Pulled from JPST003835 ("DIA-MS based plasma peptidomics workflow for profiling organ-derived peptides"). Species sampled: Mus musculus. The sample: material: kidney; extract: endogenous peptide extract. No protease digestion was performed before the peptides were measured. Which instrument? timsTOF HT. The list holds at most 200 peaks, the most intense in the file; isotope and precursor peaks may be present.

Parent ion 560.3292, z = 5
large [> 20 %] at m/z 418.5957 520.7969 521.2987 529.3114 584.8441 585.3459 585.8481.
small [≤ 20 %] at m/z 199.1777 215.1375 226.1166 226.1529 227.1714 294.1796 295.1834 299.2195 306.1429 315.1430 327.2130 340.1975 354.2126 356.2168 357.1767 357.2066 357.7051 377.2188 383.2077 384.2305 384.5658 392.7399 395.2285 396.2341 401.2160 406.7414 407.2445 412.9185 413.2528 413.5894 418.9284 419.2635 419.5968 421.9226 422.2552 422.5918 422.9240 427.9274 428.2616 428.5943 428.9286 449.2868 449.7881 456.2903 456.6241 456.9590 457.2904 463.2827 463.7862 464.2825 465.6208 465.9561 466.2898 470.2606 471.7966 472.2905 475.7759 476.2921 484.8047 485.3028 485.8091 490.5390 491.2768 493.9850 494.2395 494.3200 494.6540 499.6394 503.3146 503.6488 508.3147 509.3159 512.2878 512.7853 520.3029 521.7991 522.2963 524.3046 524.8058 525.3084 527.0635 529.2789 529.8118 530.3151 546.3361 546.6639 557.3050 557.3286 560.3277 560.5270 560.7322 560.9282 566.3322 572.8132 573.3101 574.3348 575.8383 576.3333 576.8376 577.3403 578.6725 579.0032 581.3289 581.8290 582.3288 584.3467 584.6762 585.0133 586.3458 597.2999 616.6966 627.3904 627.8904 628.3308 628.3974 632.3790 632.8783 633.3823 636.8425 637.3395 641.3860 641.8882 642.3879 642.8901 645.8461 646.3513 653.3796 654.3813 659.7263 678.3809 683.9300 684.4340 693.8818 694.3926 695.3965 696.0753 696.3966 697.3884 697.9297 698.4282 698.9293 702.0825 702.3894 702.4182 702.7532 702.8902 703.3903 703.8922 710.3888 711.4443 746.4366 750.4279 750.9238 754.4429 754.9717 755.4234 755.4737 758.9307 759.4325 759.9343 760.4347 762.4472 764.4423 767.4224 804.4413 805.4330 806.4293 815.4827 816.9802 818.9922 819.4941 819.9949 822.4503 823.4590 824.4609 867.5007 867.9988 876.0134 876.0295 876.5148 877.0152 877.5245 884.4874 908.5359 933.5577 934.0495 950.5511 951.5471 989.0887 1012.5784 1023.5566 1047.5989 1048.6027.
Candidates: {"RGLTERVLDKILIENPKQWLTFK": "near certain"}
Modified residues: none
Calculated monoisotopic mass: 2796.6014 Da
Precursor mass error: +2.9 ppm
Precursor neutral mass: 2796.610 Da
What each peak is: [(584.8441, "b10++"), (520.7969, "b9++"), (585.3459, "b10++ 13C"), (521.2987, "b9++ 13C"), (585.8481, "b10++ 13C2"), (529.3114, "a5"), (641.3860, "b11++"), (759.4325, "y12++ 13C"), (521.7991, "b9++ 13C2"), (694.3926, "y5"), (702.3894, "y11++"), (702.8902, "y11++ 13C"), (822.4503, "y6"), (758.9307, "y12++"), (823.4590, "y6 13C"), (395.2285, "y3"), (697.9297, "b12++"), (508.3147, "y4"), (876.5148, "b15++ 13C"), (427.9274, "b11+++"), (524.3046, "y8++"), (641.8882, "b11++ 13C"), (698.4282, "b12++ 13C"), (1047.5989, "y8"), (645.8461, "y10++"), (759.9343, "y12++ 13C2"), (576.8376, "b10-NH3++ 13C"), (428.2616, "b11+++ 13C"), (463.2827, "b8++"), (876.0134, "b15++"), (576.3333, "b10-NH3++"), (703.3903, "y11++ 13C2"), (357.2066, "b6++"), (586.3458, "b10++ 13C3"), (294.1796, "y2"), (642.3879, "b11++ 13C2"), (805.4330, "y6-NH3"), (581.3289, "y9++"), (695.3965, "y5 13C"), (512.2878, "b9-NH3++"), (406.7414, "b7++"), (530.3151, "a5 13C"), (584.3467, "b15+++"), (646.3513, "y10++ 13C"), (581.8290, "y9++ 13C"), (632.8783, "b11-NH3++"), (524.8058, "y8++ 13C"), (1048.6027, "y8 13C"), (465.9561, "b12+++ 13C"), (877.0152, "b15++ 13C2"), (632.3790, "b11-H2O++"), (819.4941, "b14++ 13C"), (428.5943, "b11+++ 13C2"), (702.4182, "b18+++ 13C"), (698.9293, "b12++ 13C2"), (806.4293, "y6-NH3 13C"), (818.9922, "b14++"), (653.3796, "internal PKQWL"), (560.5270, "precursor^5 13C"), (512.7853, "b9-NH3++ 13C"), (465.6208, "b12+++"), (575.8383, "b10-H2O++"), (582.3288, "y9++ 13C2"), (637.3395, "y10-NH3++"), (867.9988, "b15-NH3++ 13C"), (804.4413, "y6-H2O"), (315.1430, "internal QW"), (396.2341, "y3 13C"), (702.0825, "b18+++"), (560.9282, "precursor^5 13C3"), (703.8922, "y11++ 13C3"), (636.8425, "y10-H2O++"), (557.3050, "b5"), (760.4347, "y12++ 13C3"), (295.1834, "y2 13C"), (585.0133, "b15+++ 13C2"), (509.3159, "y4 13C"), (546.3361, "b14+++"), (463.7862, "b8++ 13C"), (357.1767, "internal IEN"), (560.7322, "precursor^5 13C2"), (560.3277, "precursor^5"), (633.3823, "b11-NH3++ 13C"), (577.3403, "b10-NH3++ 13C2"), (877.5245, "b15++ 13C3"), (819.9949, "b14++ 13C2"), (1023.5566, "b9-NH3"), (584.6762, "b15+++ 13C"), (693.8818, "y11-NH3++"), (466.2898, "b12+++ 13C2"), (824.4609, "y6 13C2"), (503.3146, "b13+++"), (357.7051, "b6++ 13C"), (867.5007, "b15-NH3++"), (573.3101, "y9-NH3++ 13C"), (642.8901, "b11++ 13C3"), (522.2963, "b9++ 13C3"), (356.2168, "internal LIE"), (401.2160, "internal WLT"), (407.2445, "b7++ 13C"), (475.7759, "y7++"), (654.3813, "internal PKQWL 13C"), (383.2077, "internal WLT-H2O"), (470.2606, "internal LIEN"), (529.2789, "internal QWLT"), (950.5511, "y7"), (525.3084, "y8++ 13C2"), (215.1375, "internal LT"), (299.2195, "a3"), (702.7532, "b18+++ 13C2"), (616.6966, "b16+++"), (354.2126, "internal PKQ"), (428.9286, "b11+++ 13C3"), (327.2130, "b3"), (340.1975, "internal NPK"), (377.2188, "y3-H2O"), (503.6488, "b13+++ 13C"), (572.8132, "y9-NH3++"), (908.5359, "b8-NH3")]